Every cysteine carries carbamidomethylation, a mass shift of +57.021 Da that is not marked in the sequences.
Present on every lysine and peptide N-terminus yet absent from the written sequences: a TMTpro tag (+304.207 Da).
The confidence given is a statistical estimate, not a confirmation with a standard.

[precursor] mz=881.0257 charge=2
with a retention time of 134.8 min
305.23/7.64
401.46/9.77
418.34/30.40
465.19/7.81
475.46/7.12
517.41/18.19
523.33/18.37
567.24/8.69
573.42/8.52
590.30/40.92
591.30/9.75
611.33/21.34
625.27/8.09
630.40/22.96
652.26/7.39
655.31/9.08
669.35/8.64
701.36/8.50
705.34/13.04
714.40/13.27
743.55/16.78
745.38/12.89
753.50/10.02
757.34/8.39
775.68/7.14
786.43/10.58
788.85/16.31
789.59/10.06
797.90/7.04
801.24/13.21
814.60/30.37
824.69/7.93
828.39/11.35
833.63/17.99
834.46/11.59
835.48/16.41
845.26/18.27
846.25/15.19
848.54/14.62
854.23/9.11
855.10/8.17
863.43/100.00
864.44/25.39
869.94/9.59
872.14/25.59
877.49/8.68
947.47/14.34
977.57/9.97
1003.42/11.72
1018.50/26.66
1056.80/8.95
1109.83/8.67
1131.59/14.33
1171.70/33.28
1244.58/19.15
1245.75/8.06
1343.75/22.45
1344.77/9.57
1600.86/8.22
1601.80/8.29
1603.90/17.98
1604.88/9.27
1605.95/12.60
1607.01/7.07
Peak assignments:
y(6) 590.30
b(8) 1171.70
b(1) 418.34
b(5) 814.60
y(10) 1018.50
precursor-H2O++ 872.14
b(3) 630.40
y(13) 1343.75
y(12) 1244.58
b(2) 517.41
b(4) 743.55
y(9) 947.47
y(11) 1131.59
y(7) 705.34
y(6) isotope 591.30
y(13) isotope 1344.77
b(7) 1056.80
y(12) isotope 1245.75
y(9)-H2O++ 465.19
Proposed sequence: LVLLALEDGSALSR
Match confidence: 0.99
Chemical formula: C72[13C]7H138N18[15N]2O24; Matched intensity: 38%; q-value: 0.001; Order not fixed by the main ion series: L6-E7, G9-R14

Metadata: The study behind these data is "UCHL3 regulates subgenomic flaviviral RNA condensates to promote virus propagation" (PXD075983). Sample species: Homo sapiens. Digestion enzyme: trypsin. Acquisition details: instrument Q Exactive HF, fragmentation CID. MS2 resolution: low (0.5 m/z tolerance).